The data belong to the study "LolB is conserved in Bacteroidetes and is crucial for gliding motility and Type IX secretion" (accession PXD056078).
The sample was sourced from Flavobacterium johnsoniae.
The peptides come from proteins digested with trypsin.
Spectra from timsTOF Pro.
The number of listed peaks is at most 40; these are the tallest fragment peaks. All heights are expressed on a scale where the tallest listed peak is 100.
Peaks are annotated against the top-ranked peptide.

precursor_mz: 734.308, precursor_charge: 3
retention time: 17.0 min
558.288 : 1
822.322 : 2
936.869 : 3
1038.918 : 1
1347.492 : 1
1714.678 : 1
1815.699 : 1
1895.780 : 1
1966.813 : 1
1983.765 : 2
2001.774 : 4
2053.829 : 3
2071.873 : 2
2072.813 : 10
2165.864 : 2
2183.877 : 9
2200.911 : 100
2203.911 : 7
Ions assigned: 1714.678 = y17 | 1815.699 = y18 +T | 2001.774 = y20 +EG | 2072.813 = y21 +A | 558.288 = b6 | 1895.780 = b19 | 1966.813 = b20 +A | 2053.829 = b21 +S | 1983.765 = y20-H2O | 2200.911 = parent
Best candidate: KAEGTAPEAPAAESESTTEASE and a calcium ion in place of two protons (+37.947 Da), position not fixed by the fragments
Confidence in the match: 40%